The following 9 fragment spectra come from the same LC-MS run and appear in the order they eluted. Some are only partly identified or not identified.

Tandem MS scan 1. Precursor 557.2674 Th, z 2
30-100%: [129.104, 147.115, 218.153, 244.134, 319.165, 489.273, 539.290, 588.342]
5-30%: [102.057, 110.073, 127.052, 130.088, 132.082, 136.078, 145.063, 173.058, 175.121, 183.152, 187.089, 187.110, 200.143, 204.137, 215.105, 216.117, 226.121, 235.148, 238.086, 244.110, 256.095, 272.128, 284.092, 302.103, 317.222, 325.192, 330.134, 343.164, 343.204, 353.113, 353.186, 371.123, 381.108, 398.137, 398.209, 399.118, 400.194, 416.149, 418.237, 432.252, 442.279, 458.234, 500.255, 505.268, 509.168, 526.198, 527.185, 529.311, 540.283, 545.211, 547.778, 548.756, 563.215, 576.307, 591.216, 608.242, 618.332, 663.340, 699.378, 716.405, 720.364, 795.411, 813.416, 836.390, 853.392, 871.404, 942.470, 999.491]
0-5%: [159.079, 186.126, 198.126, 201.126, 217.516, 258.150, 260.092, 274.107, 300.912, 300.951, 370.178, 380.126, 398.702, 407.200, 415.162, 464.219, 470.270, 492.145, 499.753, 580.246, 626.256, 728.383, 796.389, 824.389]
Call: NGEN(-17.03)QVGDVAK
P(correct): 0.75
Runners-up: anything else (0.25)
Peak annotations:
immonium E: 102.057
y1-H2O: 129.104
y1-NH3: 130.088
y1: 147.115
y2-H2O: 200.143
y2-NH3: 201.126
y2: 218.153
internal-VGD: 272.128
b3-NH3: 284.092
y3: 317.222
internal-GDVA: 343.164
b4-H2O: 380.126
b4-NH3: 381.108
b4: 398.137
y8-H2O(2+): 398.209
y8-NH3(2+): 398.702
y4: 432.252
y5: 489.273
y10(2+): 500.255
b5-NH3: 509.168
b5: 526.198
precursor-NH3(2+): 548.756
y6: 588.342
b6-NH3: 608.242
y7-NH3: 699.378
y7: 716.405
y8-H2O: 795.411
y8-NH3: 796.389
y8: 813.416
y9: 942.470
y10: 999.491

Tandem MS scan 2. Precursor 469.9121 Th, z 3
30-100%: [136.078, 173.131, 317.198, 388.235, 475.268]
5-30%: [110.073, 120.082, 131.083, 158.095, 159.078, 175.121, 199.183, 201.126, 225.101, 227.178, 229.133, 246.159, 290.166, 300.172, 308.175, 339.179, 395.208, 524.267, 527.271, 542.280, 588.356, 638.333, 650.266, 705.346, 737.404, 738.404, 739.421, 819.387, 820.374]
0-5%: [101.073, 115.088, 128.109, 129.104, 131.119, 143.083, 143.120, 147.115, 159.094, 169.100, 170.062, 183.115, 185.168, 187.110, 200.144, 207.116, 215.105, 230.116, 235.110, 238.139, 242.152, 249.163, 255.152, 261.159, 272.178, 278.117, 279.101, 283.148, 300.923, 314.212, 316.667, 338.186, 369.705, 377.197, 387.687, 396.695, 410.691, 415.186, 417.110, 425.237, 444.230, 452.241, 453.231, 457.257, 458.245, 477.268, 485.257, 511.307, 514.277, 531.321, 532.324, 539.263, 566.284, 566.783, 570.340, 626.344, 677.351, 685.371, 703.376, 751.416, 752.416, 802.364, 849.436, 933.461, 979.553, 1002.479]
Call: GIHSFYN(+0.98)LSAAAR
P(correct): 0.99
Runners-up: -
Modifications: deamidation on N7
Peak annotations:
immonium H: 110.073
internal-AA-CO: 115.088
immonium F: 120.082
internal-SA-CO: 131.083
immonium Y: 136.078
internal-AA: 143.083
a2: 143.120
y1-NH3: 158.095
internal-SA: 159.078
internal-LS-CO: 173.131
y1: 175.121
internal-LS-H2O: 183.115
internal-LS: 201.126
internal-SF-CO: 207.116
internal-HS: 225.101
y2-NH3: 229.133
internal-SAA: 230.116
internal-SF: 235.110
y5(2+): 238.139
y2: 246.159
internal-YN(+0.98): 279.101
b3-H2O: 290.166
y3-NH3: 300.172
b3: 308.175
y3: 317.198
internal-IHS: 338.186
b4-H2O: 377.197
y4: 388.235
b4: 395.208
b7(2+): 410.691
y5-H2O: 457.257
y5-NH3: 458.245
y5: 475.268
internal-IHSF: 485.257
b5-H2O: 524.267
b5: 542.280
y6-H2O: 570.340
y6: 588.356
a6: 677.351
y7-H2O: 685.371
y7: 703.376
b6: 705.346
b7-H2O: 802.364
b7: 820.374
b8: 933.461
b9-H2O: 1002.479

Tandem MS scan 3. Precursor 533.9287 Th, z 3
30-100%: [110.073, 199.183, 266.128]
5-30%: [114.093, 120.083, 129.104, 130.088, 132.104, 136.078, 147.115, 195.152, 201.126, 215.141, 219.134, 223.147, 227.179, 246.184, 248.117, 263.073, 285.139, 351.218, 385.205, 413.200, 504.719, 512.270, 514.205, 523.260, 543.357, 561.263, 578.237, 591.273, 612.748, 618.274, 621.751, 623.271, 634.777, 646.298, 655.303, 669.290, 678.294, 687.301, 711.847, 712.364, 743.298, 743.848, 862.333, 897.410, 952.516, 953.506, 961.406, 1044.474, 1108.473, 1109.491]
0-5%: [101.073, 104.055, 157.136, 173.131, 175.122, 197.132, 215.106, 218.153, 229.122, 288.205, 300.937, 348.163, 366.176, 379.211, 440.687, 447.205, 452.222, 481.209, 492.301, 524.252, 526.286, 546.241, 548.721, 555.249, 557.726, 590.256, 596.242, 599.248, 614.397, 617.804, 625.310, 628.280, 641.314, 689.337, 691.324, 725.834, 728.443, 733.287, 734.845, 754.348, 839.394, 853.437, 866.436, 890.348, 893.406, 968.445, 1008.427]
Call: LIGAHFVEN(+0.98)HDM(+15.99)SL
P(correct): 0.98
Runners-up: -
Modifications: deamidation on N9 and oxidation on M12
Protein: Phosphatase PAP2 family protein (C122C_0762, A0A9Q3SYH9)
Peak annotations:
immonium M: 104.055
immonium H: 110.073
y1-H2O: 114.093
immonium F: 120.083
y1: 132.104
a2: 199.183
y2-H2O: 201.126
y2: 219.134
b2: 227.179
internal-GAH: 266.128
y3-H2O: 348.163
y3: 366.176
internal-IGAH: 379.211
internal-GAHF: 413.200
y8(2+): 481.209
b5: 492.301
y10-CH4SO(2+): 591.273
b11(2+): 617.804
y5: 618.274
y10(2+): 623.271
y12-CH4SO(2+): 655.303
y6-CH4SO: 669.290
y12-H2O(2+): 678.294
y12(2+): 687.301
b12(2+): 691.324
y13-CH4SO(2+): 711.847
b13-H2O(2+): 725.834
y6: 733.287
b13(2+): 734.845
y13(2+): 743.848
y7: 862.333
y8-CH4SO: 897.410
y8: 961.406
y9-CH4SO: 1044.474
y9: 1108.473

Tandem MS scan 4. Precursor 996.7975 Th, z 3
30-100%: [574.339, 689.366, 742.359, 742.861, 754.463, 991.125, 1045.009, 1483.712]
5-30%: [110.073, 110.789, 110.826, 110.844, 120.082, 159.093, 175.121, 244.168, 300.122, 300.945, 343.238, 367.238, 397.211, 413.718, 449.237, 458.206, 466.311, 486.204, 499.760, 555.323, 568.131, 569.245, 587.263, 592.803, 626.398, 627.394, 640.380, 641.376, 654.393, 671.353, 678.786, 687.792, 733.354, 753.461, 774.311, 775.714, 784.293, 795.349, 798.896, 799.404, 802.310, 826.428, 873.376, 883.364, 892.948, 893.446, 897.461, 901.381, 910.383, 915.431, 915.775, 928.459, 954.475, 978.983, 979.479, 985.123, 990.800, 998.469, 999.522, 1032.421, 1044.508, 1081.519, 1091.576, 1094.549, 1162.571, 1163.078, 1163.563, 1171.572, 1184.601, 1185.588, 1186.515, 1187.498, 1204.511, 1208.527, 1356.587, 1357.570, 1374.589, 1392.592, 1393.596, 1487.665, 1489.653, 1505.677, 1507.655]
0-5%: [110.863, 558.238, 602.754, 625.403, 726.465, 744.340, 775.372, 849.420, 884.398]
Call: EDGSFEHVMTASTIPSDWTAHN(+0.98)GSAALR
P(correct): 0.99
Runners-up: -
Modifications: deamidation on N22
Protein: 6-phosphogluconolactonase (C122C_0297, A0A9Q3SXU9)
Peak annotations:
immonium H: 110.073
immonium F: 120.082
immonium W: 159.093
y1: 175.121
internal-PSD: 300.122
y8(2+): 413.718
y9(2+): 449.237
internal-PSDW: 486.204
y10(2+): 499.760
b10-H2O(2+): 558.238
y6: 574.339
y11(2+): 592.803
b11(2+): 602.754
y7-H2O: 671.353
b13-H2O(2+): 687.792
y7: 689.366
y14-H2O(2+): 733.354
y14(2+): 742.359
y14(2+) iso1: 742.861
b14-H2O(2+): 744.340
a7: 774.311
b7-H2O: 784.293
y15(2+): 798.896
y15(2+) iso1: 799.404
b7: 802.310
y8: 826.428
y16(2+): 849.420
b8-H2O: 883.364
y17(2+): 892.948
y17(2+) iso1: 893.446
y9: 897.461
b8: 901.381
y18(2+): 928.459
y19(2+): 978.983
precursor-H2O(3+): 990.800
precursor-NH3(3+): 991.125
b9: 1032.421
y20(2+): 1044.508
y20(2+) iso1: 1045.009
y22(2+): 1162.571
y22(2+) iso1: 1163.078
y11: 1184.601
b11: 1204.511
b13-H2O: 1374.589
b13: 1392.592
b13 iso1: 1393.596
y14: 1483.712
b14-H2O: 1487.665
b14: 1505.677

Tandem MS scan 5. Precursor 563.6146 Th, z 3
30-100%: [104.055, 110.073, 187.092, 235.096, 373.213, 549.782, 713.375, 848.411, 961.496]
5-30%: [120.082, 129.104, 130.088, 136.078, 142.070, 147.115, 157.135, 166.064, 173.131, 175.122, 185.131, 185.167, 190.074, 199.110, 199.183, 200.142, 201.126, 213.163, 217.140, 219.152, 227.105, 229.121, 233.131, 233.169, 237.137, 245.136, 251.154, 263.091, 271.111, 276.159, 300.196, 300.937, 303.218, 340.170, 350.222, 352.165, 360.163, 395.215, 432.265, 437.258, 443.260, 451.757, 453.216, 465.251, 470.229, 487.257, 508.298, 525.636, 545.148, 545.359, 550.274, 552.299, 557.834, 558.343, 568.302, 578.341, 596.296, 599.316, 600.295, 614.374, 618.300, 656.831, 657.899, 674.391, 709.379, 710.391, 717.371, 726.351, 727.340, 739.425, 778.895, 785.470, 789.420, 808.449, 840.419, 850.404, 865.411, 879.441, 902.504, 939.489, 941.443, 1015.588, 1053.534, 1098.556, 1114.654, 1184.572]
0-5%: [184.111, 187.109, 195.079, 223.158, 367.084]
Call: MMLDVHLMVMNPEK with an M+1 precursor
P(correct): 0.99
Runners-up: -
Modifications: none
Protein: Ribulose-phosphate 3-epimerase (rpe, A0A9Q3SYJ6)
Peak annotations:
immonium M: 104.055
immonium H: 110.073
y1-H2O: 129.104
y1-NH3: 130.088
y1: 147.115
y3(2+): 187.109
internal-PE-CO: 199.110
internal-LD-CO: 201.126
internal-ML-CO: 217.140
internal-HL-CO: 223.158
internal-PE: 227.105
internal-LD: 229.121
a2: 235.096
internal-VH: 237.137
internal-ML: 245.136
internal-HL: 251.154
b2: 263.091
y2: 276.159
internal-VHL: 350.222
internal-DVH: 352.165
internal-MLD: 360.163
y3: 373.213
internal-LDVH: 465.251
y4-NH3: 470.229
y4: 487.257
y9(2+): 549.782
y10(2+): 599.316
y5: 618.300
y11(2+): 656.831
y12(2+): 713.375
y6: 717.371
b6: 727.340
y13(2+): 778.895
b7: 840.419
y7: 848.411
y8: 961.496
y9: 1098.556

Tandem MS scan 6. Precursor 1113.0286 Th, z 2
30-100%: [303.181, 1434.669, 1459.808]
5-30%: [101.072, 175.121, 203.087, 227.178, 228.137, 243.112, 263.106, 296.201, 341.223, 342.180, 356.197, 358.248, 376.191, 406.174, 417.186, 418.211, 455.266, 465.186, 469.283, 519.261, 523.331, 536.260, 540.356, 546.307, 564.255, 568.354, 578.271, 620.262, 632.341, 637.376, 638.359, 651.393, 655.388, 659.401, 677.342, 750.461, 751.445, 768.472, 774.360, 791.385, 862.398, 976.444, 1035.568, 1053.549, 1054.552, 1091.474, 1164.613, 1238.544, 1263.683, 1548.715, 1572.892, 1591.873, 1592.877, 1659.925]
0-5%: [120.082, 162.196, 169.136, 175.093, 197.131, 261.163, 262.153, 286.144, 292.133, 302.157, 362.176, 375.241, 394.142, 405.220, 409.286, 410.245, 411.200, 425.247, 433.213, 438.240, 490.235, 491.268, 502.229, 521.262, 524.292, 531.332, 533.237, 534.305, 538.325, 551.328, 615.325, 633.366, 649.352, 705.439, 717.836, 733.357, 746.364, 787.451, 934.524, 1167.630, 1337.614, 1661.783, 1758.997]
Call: MAVDFLNPVFN(+0.98)NELSDDQR
P(correct): 0.98
Runners-up: -
Modifications: deamidation on N11
Protein: Glucose-6-phosphate isomerase (pgi, A0A9Q3XVR7)
Peak annotations:
immonium Q: 101.072
immonium F: 120.082
a2: 175.093
y1: 175.121
b2: 203.087
internal-AVD: 286.144
b3: 302.157
y2: 303.181
internal-VDF: 362.176
internal-DFL: 376.191
b4: 417.186
y3: 418.211
internal-AVDF: 433.213
internal-DFLN: 490.235
y4: 533.237
a5: 536.260
b5: 564.255
b6: 677.342
y12(2+): 717.836
y6: 733.357
b7-NH3: 774.360
b7: 791.385
y7: 862.398
y8: 976.444
y9: 1091.474
y10: 1238.544
y11: 1337.614
y12: 1434.669
y13: 1548.715
y14: 1661.783

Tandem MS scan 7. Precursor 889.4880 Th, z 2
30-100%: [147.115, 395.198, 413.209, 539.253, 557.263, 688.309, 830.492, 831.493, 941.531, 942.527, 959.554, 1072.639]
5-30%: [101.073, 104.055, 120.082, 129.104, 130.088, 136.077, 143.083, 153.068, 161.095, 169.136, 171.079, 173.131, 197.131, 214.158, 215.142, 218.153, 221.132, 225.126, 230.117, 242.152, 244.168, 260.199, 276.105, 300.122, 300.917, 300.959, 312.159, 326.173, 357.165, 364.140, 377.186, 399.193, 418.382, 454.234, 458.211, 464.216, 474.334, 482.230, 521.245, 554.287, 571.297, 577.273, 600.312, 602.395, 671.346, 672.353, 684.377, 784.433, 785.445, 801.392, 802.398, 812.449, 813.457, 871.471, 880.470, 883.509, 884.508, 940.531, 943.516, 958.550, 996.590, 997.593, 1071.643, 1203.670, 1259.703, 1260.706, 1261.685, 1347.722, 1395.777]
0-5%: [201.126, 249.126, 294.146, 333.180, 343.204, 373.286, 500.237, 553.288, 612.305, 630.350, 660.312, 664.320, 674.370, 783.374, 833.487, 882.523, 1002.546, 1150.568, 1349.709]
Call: QLSTSGMIQPMQTLIK with an M+2 precursor
P(correct): 0.98
Runners-up: -
Modifications: none
Peak annotations:
a1: 101.073
immonium M: 104.055
y1-H2O: 129.104
y1-NH3: 130.088
y1: 147.115
a2: 214.158
b2-NH3: 225.126
b2: 242.152
y2: 260.199
internal-SGM: 276.105
b3-NH3: 312.159
internal-QTL: 343.204
internal-QPM: 357.165
y3: 373.286
b4-NH3: 413.209
internal-PMQT: 458.211
y4: 474.334
b5-NH3: 500.237
b6-NH3: 557.263
internal-PMQTL: 571.297
y5: 602.395
y11(2+): 630.350
b7-NH3: 688.309
b8-NH3: 801.392
b8-NH3 iso1: 802.398
y7-NH3: 813.457
y7: 830.492
y7 iso1: 831.493
y8-H2O: 940.531
y8-NH3: 941.531
y8-NH3 iso1: 942.527
y8: 958.550
y8 iso1: 959.554
y9: 1071.643
y9 iso1: 1072.639
y11: 1259.703
y11 iso1: 1260.706

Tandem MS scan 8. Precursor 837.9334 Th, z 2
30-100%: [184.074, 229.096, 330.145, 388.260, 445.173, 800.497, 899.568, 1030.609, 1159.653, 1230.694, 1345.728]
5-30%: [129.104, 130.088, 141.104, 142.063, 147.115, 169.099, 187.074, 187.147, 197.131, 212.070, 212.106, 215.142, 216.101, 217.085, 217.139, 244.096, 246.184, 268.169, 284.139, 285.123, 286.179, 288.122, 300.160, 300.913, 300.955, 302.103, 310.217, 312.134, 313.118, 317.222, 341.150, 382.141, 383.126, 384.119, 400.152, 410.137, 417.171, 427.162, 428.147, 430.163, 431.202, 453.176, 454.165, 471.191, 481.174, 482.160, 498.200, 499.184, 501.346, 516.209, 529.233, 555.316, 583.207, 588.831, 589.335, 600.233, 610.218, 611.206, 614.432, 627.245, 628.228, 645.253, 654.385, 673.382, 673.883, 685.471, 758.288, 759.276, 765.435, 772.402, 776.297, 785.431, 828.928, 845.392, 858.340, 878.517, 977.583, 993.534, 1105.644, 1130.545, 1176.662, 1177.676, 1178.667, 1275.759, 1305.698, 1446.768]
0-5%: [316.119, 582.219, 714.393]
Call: no peptide assigned

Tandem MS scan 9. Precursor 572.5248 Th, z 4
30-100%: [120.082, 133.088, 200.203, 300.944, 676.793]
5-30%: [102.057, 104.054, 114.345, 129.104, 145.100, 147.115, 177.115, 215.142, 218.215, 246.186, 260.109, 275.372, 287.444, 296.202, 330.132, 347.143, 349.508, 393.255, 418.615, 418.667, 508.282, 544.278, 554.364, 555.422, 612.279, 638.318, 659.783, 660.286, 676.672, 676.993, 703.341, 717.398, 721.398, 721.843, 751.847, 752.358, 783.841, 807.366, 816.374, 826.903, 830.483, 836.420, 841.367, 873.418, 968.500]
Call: MQSPVLEALSEEVDNVDFVK plus a calcium ion in place of two protons (+37.947 Da), site not determined
P(correct): 0.90
Runners-up: -
Peak annotations:
immonium E: 102.057
immonium M: 104.054
immonium F: 120.082
y1-H2O: 129.104
y1: 147.115
y2: 246.186
b2: 260.109
b3: 347.143
y3: 393.255
y4: 508.282
y11(2+): 659.783
y11(2+) iso1: 660.286
y6: 721.398
y13(2+): 751.847
y14-H2O(2+): 807.366
y14(2+): 816.374
y7: 836.420

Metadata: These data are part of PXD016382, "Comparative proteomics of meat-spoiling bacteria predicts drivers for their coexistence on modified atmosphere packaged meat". The peptides result from digestion with trypsin. Fragmentation by HCD; spectra measured on Q Exactive HF-X.